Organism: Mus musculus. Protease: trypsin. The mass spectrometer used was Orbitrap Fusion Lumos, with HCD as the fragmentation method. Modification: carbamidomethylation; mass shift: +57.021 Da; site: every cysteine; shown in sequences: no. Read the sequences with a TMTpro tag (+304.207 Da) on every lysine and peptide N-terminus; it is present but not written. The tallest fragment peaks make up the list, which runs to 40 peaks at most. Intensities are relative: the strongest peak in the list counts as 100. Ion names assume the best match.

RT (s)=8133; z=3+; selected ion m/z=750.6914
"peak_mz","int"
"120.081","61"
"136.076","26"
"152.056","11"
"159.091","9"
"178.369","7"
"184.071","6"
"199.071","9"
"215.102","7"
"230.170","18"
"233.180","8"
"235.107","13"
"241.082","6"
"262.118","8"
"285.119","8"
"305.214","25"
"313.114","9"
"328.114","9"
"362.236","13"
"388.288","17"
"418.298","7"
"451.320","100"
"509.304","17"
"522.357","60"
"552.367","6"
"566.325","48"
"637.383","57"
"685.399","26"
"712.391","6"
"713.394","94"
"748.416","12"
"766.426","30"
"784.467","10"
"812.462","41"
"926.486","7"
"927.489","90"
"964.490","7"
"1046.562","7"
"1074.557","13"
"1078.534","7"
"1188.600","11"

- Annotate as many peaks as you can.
  imm(F) = 120.081 | int(VD) = 215.102 | int(FN) = 262.118 | intact tag = 305.214 | b1 = 362.236 | y1 = 451.320 | b2 = 509.304 | y2 = 522.357 | b3 = 566.325 | y3 = 637.383 | a4 = 685.399 | b4 = 713.394 | y4-H2O = 748.416 | y4 = 766.426 | a5 = 784.467 | b5 = 812.462 | b6 = 927.489 | y6-H3PO4 = 964.490 | a7 = 1046.562 | b7 = 1074.557 | y7-H3PO4 = 1078.534 | b8 = 1188.600

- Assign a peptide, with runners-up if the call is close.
  GFGFVDFNS[Phospho]EEDAK - very high, 99%